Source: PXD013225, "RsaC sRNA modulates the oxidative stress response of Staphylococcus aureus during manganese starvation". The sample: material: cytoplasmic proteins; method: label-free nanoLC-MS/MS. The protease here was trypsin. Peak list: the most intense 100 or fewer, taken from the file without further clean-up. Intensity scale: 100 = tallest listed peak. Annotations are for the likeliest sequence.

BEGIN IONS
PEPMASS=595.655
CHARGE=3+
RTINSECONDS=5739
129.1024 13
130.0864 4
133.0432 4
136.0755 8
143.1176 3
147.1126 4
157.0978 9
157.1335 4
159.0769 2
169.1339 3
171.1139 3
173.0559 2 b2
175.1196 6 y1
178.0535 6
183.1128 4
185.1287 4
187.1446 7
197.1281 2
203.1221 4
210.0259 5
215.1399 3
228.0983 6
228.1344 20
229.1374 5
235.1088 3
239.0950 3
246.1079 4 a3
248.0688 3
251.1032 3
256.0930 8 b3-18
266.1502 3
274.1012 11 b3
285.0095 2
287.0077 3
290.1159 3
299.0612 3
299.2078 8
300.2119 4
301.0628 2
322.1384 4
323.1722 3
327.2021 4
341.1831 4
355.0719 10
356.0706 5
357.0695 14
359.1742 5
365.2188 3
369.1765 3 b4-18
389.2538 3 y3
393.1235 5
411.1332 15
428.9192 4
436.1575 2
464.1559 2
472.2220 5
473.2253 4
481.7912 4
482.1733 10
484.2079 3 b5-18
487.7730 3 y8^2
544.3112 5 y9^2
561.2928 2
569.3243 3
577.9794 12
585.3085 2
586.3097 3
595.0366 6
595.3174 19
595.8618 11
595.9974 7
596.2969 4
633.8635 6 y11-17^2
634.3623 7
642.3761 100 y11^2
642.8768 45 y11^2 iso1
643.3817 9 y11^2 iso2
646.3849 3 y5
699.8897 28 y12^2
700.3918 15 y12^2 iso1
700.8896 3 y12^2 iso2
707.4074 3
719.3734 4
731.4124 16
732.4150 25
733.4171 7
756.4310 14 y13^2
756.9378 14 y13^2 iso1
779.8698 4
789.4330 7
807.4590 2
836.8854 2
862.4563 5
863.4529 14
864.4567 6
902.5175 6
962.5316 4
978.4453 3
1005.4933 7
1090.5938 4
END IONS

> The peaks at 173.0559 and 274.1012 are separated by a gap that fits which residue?
Between the peaks lies a gap of 101.0453, matching threonine (T), for which the residue mass is 101.0477.

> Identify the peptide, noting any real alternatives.
DGTLDPVIGRDKEITR
Confidence: 0.99
Likely co-fragmented peptide: VGAVMPSGMVIK [z=2] - y1 147.1126, b2 157.0978, b3 228.1344, b4 327.2021, y6 634.3623, y7 731.4124, y8 862.4563